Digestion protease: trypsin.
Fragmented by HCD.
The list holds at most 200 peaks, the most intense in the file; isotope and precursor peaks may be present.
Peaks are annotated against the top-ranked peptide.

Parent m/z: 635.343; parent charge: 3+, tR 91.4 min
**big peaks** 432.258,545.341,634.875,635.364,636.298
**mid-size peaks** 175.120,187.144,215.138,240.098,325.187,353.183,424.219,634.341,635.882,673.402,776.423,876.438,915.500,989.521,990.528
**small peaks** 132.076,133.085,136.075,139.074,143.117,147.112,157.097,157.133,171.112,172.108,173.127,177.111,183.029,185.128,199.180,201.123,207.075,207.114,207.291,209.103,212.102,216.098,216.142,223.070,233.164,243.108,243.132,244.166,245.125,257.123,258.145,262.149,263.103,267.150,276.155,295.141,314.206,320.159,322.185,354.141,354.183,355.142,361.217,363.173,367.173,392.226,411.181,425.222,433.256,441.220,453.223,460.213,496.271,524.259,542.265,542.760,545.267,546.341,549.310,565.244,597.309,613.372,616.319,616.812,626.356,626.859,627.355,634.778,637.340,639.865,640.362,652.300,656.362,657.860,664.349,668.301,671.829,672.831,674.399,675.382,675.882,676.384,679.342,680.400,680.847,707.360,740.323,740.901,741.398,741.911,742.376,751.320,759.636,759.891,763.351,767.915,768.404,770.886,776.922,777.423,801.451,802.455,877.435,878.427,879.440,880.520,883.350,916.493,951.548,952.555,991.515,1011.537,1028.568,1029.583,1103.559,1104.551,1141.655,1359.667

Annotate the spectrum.
175.12 y1, 262.15 y2, 361.22 y3, 432.26 y4, 545.34 y5, 673.40 y6, 801.45 y7, 915.50 y8, 1028.57 y9, 1141.66 y10, 639.87 y11^2, 675.38 y12^2, 740.90 y13^2, 776.42 y14^2, 240.10 b2, 353.18 b3, 424.22 b4, 763.35 b7, 876.44 b8, 989.52 b9, 1103.56 b10, 616.32 b11^2, 1359.67 b12, 245.13 y2-NH3, 172.11 y3-H2O^2, 656.36 y6-NH3, 392.23 y7-H2O^2, 1011.54 y9-NH3, 767.92 y14-NH3^2, 223.07 b2-NH3, 671.83 b12-NH3^2, 212.10 a2, 325.19 a3, 143.12 internal-AV-CO, 157.13 internal-IA-CO, 171.11 internal-AV, 185.13 internal-IA, 209.10 internal-AH, 243.11 internal-NQ, 257.12 internal-QQ, 258.15 internal-AVS, 322.19 internal-AHL, 411.18 internal-AMAH, 354.18 b3 M+1, 425.22 b4 M+1, 546.34 y5 M+1, 640.36 y11^2 M+1, 675.88 y12^2 M+1, 676.38 y12^2 M+2, 776.92 y14^2 M+1, 777.42 y14^2 M+2, 802.46 y7 M+1, 877.44 b8 M+1, 990.53 b9 M+1

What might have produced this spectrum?
(pyro)-QQIAMAHLINQQIAVSR
P(correct): 0.99

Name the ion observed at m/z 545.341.
At m/z 545.341 the ion is y5, which denotes the last 5 residues (IAVSR), charge 1+.